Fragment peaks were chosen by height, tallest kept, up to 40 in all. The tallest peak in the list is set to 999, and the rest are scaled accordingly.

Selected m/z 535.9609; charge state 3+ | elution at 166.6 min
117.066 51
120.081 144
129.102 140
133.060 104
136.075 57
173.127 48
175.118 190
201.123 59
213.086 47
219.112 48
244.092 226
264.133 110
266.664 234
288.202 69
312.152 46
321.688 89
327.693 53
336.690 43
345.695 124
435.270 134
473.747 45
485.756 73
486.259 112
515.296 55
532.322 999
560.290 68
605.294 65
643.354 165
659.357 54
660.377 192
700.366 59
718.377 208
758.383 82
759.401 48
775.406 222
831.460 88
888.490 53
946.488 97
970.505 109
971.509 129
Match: LKEM(+15.99)SLLDQPFIR
Match probability: 0.98
Molecular formula: C72H120N18O21S
Monoisotopic mass: 1604.8596 Da
Bonds covered: 8 of 12
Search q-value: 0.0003
Stretches of unproven order: L1-S5
Fragment annotation: 120.081 imm F, 173.127 internal SL-CO, 175.118 y1, 201.123 internal SL, 244.092 internal DQ, 266.664 y4 2+, 288.202 y2, 435.270 y3, 473.747 b8 2+, 515.296 y4-NH3, 532.322 y4, 605.294 b5, 643.354 y5-NH3, 660.377 y5, 700.366 b6-H2O, 718.377 b6, 758.383 y6-NH3, 775.406 y6, 831.460 b7, 888.490 y7, 946.488 b8

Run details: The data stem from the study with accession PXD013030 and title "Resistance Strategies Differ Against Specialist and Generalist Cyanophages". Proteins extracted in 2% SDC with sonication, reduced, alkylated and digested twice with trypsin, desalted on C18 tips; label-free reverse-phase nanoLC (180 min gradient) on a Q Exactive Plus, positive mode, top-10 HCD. Recorded for this sample: organism: Synechococcus; treatment: cyanophage infection. Protease: trypsin. Spectra were acquired by HCD fragmentation.